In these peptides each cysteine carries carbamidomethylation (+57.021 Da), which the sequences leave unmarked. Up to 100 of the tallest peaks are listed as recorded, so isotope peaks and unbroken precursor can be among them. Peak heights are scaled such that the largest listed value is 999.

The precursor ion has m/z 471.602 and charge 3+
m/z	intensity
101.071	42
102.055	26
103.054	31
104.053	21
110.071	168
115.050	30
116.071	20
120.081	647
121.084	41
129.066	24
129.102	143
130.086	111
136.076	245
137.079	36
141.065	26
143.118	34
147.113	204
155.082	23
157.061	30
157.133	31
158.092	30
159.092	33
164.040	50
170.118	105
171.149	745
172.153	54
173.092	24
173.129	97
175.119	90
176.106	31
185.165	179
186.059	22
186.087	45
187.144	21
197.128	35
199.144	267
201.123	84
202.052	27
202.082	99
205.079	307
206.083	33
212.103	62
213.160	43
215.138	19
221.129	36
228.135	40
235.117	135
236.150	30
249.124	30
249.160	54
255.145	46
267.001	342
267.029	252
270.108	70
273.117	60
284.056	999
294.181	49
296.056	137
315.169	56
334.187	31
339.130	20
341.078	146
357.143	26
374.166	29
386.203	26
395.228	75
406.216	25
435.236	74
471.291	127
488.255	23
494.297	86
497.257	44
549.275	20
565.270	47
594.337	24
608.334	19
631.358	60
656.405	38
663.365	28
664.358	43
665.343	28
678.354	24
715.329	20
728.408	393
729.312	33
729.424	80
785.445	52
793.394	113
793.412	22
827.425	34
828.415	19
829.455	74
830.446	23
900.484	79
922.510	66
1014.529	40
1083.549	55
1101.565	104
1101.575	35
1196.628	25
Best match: VVLSNATPHVTFK
Certainty: confident, 99%
Molecular formula: C65H105N17O18 | Theoretical neutral mass: 1411.7823 Da | Intensity explained: 40% | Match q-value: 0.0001 | Protein: Pyridine nucleotide-disulfide oxidoreductase domain-containing protein 2 (pyroxd2, F1Q815) | Protein positions: 334-346 | Precursor neutral mass: 1411.784 Da | Residues whose order the peaks leave open: none
Ion assignments: {"110.071": "Imm-H", "120.081": "Imm-F", "121.084": "Imm-F M+1", "129.102": "y(1)-H2O", "130.086": "y(1)-NH3", "147.113": "y(1)", "171.149": "a(2)", "172.153": "a(2) M+1", "199.144": "b(2)", "273.117": "internal SNA", "294.181": "y(2)", "334.187": "internal PHV", "374.166": "internal SNAT", "386.203": "internal LSNA", "395.228": "y(3)", "435.236": "internal TPHV", "494.297": "y(4)", "631.358": "y(5)", "728.408": "y(6)", "829.455": "y(7)", "900.484": "y(8)", "1014.529": "y(9)", "1083.549": "y(10)-H2O", "1101.565": "y(10)"}

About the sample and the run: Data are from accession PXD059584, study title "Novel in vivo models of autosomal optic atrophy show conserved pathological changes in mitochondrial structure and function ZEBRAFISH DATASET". This sample is of Danio rerio origin. Sample details: material: larval heads. Enzyme used for proteolysis: trypsin. Measured on Q Exactive. Peaks come from MaxQuant's processed lists, in which most multiply charged fragments are given as 1+.